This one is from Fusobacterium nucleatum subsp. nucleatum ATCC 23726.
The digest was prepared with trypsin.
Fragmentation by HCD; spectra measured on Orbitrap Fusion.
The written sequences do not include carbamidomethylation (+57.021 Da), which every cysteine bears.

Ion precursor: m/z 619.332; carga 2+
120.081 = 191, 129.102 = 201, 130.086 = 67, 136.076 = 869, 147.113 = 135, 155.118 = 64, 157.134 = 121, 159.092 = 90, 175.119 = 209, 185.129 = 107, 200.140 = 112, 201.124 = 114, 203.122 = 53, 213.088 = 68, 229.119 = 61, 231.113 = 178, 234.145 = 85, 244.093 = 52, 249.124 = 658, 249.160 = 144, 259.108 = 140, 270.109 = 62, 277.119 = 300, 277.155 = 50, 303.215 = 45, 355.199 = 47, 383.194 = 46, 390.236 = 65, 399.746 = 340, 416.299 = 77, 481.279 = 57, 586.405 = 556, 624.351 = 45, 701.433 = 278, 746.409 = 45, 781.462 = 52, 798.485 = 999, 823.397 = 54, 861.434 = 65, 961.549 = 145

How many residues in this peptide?
Peptide length = 10 residues.

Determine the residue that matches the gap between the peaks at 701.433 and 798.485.
The two peaks differ by 97.052; this matches proline (P), residue mass 97.053.

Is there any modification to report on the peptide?
Yes. What should be reported: deamidation on N5.

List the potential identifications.
EFYPN(+0.98)GILKR
P(correct): 99%

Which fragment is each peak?
120.081 [imm(F)] | 136.076 [imm(Y)] | 175.119 [y1] | 213.088 [internal PN(+0.98)] | 249.124 [a2] | 259.108 [b2-H2O] | 270.109 [internal PN(+0.98)G] | 277.119 [b2] | 303.215 [y2] | 383.194 [internal PN(+0.98)GI] | 399.746 [y7^2+] | 416.299 [y3] | 481.279 [y8^2+] | 586.405 [y5] | 701.433 [y6] | 781.462 [y7-NH3] | 798.485 [y7] | 961.549 [y8]

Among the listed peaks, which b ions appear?
b2.

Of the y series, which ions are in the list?
y1, y2, y3, y5, y6, y7 and y8.